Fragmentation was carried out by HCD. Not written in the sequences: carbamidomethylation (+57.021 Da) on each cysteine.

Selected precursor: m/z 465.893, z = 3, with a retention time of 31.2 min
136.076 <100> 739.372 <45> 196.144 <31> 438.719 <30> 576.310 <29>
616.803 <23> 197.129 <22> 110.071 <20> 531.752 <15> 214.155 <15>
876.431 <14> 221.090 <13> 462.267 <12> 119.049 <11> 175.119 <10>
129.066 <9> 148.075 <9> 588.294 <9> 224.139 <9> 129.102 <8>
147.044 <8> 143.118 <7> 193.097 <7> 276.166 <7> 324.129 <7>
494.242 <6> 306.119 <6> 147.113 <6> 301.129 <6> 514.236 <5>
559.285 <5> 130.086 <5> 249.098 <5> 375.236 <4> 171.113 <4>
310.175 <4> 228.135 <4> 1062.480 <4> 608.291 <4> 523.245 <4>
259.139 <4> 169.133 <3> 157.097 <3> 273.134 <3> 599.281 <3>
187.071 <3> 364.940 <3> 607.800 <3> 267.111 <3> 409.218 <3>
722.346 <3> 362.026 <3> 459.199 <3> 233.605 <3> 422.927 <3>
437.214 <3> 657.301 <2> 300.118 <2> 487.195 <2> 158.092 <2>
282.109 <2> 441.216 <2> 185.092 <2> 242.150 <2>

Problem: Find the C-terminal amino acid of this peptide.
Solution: R (arginine).

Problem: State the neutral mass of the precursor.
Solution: Using (m/z − 1.00728) × 3, the mass is 1394.657 Da.

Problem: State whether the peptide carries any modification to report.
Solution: Nope.

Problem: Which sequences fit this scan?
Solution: YGLGEHYNSVTR
Assignment confidence: 0.99

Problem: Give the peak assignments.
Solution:
110.071	immonium H
136.076	immonium Y
143.118	int(GL-CO)
158.092	y1-NH3
171.113	int(GL)
175.119	y1
187.071	int(GE)
193.097	a2
221.090	b2
228.135	int(GLG)
249.098	int(EH-H2O)
259.139	y2-NH3
267.111	int(EH)
273.134	int(HY-CO)
276.166	y2
301.129	int(HY)
306.119	int(GEH-H2O)
324.129	int(GEH)
375.236	y3
437.214	int(LGEH)
438.719	y7^2
462.267	y4
487.195	int(GEHY)
531.752	y9^2
559.285	y5-NH3
576.310	y5
588.294	y10^2
607.800	y11-H2O^2
608.291	y11-NH3^2
616.803	y11^2
657.301	b6
722.346	y6-NH3
739.372	y6
876.431	y7

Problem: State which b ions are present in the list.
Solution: b2 and b6.

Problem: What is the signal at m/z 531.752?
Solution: The m/z 531.752 peak is y9^2, meaning the last 9 residues (GEHYNSVTR), charge 2+.